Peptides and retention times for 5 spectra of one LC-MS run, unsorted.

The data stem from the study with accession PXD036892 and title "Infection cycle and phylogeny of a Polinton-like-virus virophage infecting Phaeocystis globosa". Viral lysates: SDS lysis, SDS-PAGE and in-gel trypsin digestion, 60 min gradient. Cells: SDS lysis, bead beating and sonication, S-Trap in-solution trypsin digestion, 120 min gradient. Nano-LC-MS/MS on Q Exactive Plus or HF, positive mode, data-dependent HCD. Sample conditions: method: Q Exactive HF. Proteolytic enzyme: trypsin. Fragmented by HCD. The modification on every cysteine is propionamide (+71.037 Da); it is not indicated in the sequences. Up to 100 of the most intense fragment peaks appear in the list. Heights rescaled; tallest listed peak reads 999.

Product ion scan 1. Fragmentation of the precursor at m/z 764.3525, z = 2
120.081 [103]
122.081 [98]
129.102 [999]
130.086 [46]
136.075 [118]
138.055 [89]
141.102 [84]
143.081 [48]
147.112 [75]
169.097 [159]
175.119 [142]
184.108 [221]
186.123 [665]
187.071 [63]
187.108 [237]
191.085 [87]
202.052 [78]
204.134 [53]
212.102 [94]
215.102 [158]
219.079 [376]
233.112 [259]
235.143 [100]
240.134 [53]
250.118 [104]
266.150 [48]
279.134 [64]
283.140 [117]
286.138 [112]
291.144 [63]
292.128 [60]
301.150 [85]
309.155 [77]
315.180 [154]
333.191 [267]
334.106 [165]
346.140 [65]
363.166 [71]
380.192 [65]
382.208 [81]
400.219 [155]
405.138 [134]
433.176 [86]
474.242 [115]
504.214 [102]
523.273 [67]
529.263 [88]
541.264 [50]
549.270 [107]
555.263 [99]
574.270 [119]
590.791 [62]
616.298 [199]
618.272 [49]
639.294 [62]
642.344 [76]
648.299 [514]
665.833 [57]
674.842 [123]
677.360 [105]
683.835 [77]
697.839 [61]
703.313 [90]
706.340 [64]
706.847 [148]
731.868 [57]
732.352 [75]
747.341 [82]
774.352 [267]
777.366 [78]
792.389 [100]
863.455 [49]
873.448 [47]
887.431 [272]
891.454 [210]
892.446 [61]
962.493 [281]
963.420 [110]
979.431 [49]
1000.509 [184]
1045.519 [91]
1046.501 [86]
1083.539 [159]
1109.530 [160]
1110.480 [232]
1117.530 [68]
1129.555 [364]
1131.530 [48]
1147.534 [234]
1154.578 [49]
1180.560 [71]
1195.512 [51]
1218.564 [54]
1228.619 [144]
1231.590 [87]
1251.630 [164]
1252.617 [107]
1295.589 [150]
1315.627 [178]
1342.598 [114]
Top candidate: GKFSEKDVAM[Oxidation]ADVD
Estimated confidence: confident
Explained peaks: 120.08 F immonium | 169.10 b2-NH3 | 186.12 b2 | 215.10 y2-H2O | 233.11 y2 | 286.14 int(DVA) | 315.18 b3-H2O | 333.19 b3 | 334.11 int(M[Oxidation]AD) | 433.18 int(DVAM[Oxidation]) | 549.27 b5 | 555.26 b10²⁺ | 590.79 b11²⁺ | 639.29 b12-H2O²⁺ | 648.30 b12²⁺ | 677.36 b6 | 697.84 b13²⁺ | 732.35 precursor-CH4SO²⁺ | 792.39 b7 | 863.46 a8 | 873.45 b8-H2O | 891.45 b8 | 962.49 b9 | 979.43 y9 | 1109.53 b10 | 1180.56 b11 | 1195.51 y11 | 1231.59 b12-CH4SO | 1295.59 b12 | 1342.60 y12
Eluted at 34.4 min

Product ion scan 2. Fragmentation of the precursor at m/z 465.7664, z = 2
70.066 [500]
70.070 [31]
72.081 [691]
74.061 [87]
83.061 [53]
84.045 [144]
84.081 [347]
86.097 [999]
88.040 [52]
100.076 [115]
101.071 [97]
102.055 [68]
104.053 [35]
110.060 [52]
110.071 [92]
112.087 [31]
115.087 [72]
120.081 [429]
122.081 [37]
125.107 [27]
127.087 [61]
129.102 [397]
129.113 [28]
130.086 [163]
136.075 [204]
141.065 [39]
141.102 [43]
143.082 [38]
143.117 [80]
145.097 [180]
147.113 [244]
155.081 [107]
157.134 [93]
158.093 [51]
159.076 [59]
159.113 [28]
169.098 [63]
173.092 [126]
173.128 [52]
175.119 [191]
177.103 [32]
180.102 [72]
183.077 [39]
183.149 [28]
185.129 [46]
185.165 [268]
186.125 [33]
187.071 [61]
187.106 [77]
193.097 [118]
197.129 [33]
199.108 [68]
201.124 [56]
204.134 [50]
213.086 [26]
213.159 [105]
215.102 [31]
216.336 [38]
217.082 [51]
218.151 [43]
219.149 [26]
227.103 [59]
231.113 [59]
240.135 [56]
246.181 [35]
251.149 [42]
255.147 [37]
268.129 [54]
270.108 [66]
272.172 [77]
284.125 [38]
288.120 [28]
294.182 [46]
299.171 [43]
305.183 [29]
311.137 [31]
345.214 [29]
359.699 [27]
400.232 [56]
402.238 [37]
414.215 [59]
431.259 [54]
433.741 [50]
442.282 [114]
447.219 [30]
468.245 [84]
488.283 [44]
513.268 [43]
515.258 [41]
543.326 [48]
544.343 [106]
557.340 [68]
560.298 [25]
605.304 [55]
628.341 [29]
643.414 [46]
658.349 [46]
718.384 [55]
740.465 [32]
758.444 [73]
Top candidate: ATDVINAVK
Estimated confidence: confident
Explained peaks: 72.08 V immonium | 74.06 T immonium | 84.08 K-NH3 immonium | 86.10 L/I immonium | 88.04 D immonium | 129.10 y1-H2O | 130.09 y1-NH3 | 145.10 a2 | 147.11 y1 | 155.08 b2-H2O | 173.09 b2 | 246.18 y2 | 270.11 b3-H2O | 288.12 b3 | 299.17 int(INA) | 431.26 y4 | 544.34 y5 | 643.41 y6 | 758.44 y7
Eluted at 32.1 min

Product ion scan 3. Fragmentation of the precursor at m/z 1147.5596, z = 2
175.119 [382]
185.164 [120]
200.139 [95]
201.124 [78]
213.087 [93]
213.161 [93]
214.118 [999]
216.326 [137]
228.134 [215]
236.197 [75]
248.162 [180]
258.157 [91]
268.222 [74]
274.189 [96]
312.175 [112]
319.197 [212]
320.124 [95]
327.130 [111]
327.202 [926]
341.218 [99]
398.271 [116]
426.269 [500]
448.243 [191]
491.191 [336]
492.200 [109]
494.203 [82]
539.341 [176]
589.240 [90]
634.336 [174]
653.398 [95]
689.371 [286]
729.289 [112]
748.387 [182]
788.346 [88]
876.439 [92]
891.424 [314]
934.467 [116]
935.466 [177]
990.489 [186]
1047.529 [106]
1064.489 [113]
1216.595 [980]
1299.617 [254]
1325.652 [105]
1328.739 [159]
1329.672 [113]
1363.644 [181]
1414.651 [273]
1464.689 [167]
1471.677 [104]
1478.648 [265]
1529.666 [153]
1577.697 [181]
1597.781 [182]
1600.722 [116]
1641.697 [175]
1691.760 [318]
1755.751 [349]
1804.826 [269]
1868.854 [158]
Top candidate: VNIVINYDM[Oxidation]PEVSDTYLHR
Estimated confidence: confident
Explained peaks: 175.12 y1 | 185.16 int(IV-CO) | 200.14 int(NI-CO) | 213.16 int(IV) | 214.12 b2 | 228.13 int(NI) | 312.18 y2 | 327.20 b3 | 426.27 b4 | 653.40 b6 | 689.37 y5 | 891.42 y7 | 990.49 y8 | 1216.60 y10 | 1363.64 y11 | 1414.65 y12-CH4SO | 1478.65 y12 | 1641.70 y13 | 1691.76 y14-CH4SO | 1755.75 y14 | 1868.85 y15
Eluted at 97.6 min

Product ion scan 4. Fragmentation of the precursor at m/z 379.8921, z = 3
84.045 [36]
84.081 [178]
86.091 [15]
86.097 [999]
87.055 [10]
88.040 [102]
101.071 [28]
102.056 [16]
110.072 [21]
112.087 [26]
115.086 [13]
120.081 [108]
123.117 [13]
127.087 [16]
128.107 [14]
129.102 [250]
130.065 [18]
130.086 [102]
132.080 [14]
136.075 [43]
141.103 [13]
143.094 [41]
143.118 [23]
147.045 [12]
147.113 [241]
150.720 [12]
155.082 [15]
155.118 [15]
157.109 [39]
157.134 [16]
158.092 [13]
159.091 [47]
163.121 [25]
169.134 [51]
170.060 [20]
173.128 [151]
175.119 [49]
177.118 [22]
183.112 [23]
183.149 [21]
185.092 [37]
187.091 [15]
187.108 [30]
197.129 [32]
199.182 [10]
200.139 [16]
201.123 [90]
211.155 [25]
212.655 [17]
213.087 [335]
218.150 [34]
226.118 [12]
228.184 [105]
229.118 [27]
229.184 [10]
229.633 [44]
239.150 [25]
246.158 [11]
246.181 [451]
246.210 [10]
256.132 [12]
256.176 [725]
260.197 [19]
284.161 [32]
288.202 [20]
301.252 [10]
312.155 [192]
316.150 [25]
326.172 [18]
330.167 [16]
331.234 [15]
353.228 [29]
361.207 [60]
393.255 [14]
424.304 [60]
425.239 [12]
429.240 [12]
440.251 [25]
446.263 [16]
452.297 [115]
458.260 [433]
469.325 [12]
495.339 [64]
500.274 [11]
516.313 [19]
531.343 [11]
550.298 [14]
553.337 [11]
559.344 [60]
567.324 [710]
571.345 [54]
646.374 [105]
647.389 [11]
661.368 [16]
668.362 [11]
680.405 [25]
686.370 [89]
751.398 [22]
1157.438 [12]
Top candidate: RVPVDLPDVK
Estimated confidence: confident
Explained peaks: 84.08 K-NH3 immonium | 86.10 L/I immonium | 88.04 D immonium | 112.09 R-NH3 immonium | 120.08 b2-NH3²⁺ | 129.10 y1-H2O | 130.09 y1-NH3 | 147.11 y1 | 169.13 int(VP-CO) | 177.12 b3²⁺ | 185.09 int(PD-CO) | 197.13 int(VP) | 201.12 int(DL-CO) | 213.09 int(PD) | 228.18 a2 | 229.12 int(DL) | 229.63 y4²⁺ | 239.15 b2-NH3 | 246.18 y2 | 256.18 b2 | 312.16 int(PVD) | 326.17 int(DLP) | 353.23 b3 | 361.21 y3 | 424.30 a4 | 425.24 int(PVDL) | 440.25 y4-H2O | 452.30 b4 | 458.26 y4 | 550.30 b5-NH3 | 553.34 y5-H2O | 567.32 b5 | 571.35 y5 | 668.36 y6-H2O | 680.41 b6 | 686.37 y6
Eluted at 57.1 min

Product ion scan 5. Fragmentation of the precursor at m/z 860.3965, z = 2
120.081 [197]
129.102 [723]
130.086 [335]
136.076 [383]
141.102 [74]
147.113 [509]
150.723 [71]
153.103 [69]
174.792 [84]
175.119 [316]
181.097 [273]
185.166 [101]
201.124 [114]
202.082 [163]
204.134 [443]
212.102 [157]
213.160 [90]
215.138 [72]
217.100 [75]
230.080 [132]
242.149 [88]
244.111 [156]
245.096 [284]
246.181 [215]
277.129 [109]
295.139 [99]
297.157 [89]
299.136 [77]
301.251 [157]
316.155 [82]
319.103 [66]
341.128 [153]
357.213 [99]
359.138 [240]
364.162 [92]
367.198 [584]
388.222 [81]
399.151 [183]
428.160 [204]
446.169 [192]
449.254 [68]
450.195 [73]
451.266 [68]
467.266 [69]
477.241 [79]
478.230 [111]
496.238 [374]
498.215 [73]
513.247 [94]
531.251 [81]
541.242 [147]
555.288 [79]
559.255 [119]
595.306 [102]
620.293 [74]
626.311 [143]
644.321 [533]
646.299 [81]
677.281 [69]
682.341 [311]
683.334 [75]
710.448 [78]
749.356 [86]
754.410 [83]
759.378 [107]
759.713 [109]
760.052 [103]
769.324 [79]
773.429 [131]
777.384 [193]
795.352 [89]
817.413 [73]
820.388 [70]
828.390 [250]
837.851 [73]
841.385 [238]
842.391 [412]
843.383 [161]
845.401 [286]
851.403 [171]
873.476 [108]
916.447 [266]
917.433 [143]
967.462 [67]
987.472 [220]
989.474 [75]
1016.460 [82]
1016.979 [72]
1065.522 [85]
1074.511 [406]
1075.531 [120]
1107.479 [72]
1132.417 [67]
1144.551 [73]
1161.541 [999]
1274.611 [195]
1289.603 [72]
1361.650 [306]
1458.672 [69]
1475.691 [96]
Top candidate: M[Oxidation]PNSISSAAYSVEYGK
Estimated confidence: confident
Explained peaks: 129.10 y1-H2O | 130.09 y1-NH3 | 136.08 Y immonium | 147.11 y1 | 181.10 b2-CH4SO | 201.12 int(SI) | 202.08 int(NS) | 204.13 y2 | 212.10 int(PN) | 217.10 a2 | 245.10 b2 | 295.14 b3-CH4SO | 299.14 int(PNS) | 341.13 b3-H2O | 359.14 b3 | 367.20 y3 | 428.16 b4-H2O | 446.17 b4 | 478.23 y4-H2O | 496.24 y4 | 541.24 b5-H2O | 559.26 b5 | 595.31 y5 | 682.34 y6 | 828.39 y7-NH3 | 845.40 y7 | 851.40 precursor-H2O²⁺ | 916.45 y8 | 987.47 y9 | 1074.51 y10 | 1107.48 b11-H2O | 1161.54 y11 | 1274.61 y12 | 1289.60 b13-CH4SO | 1361.65 y13 | 1458.67 y14-NH3 | 1475.69 y14
Eluted at 67.3 min